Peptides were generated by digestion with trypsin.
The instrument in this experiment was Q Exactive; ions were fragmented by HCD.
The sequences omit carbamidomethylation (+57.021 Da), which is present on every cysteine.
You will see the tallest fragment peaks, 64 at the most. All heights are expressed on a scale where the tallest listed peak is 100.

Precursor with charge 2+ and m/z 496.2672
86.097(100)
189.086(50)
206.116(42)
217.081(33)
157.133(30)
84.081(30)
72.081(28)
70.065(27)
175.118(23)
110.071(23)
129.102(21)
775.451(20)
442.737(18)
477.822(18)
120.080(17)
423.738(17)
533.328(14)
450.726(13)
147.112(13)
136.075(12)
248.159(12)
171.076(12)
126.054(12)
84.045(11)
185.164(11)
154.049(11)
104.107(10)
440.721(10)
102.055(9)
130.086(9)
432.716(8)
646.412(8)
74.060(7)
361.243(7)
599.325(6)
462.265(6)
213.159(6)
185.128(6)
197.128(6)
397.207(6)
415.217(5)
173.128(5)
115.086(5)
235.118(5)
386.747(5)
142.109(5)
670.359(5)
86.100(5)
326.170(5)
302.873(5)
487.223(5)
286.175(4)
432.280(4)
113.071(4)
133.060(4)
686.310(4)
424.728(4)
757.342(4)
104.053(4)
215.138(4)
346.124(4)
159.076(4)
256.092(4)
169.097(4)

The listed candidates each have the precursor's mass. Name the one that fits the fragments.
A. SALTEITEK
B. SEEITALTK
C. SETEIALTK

Option B, SEEITALTK. Matched b and y ions by option: 2 for A, 9 for B and 6 for C.

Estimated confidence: 0.99
Explained peaks: 74.06 T immonium | 84.05 E-H2O immonium | 84.08 K-NH3 immonium | 86.10 L/I immonium | 102.06 E immonium | 129.10 y1-H2O | 130.09 y1-NH3 | 147.11 y1 | 189.09 a2 | 217.08 b2 | 248.16 y2 | 286.18 int(ITA) | 346.12 b3 | 361.24 y3 | 415.22 int(EITA) | 432.28 y4 | 533.33 y5 | 646.41 y6 | 775.45 y7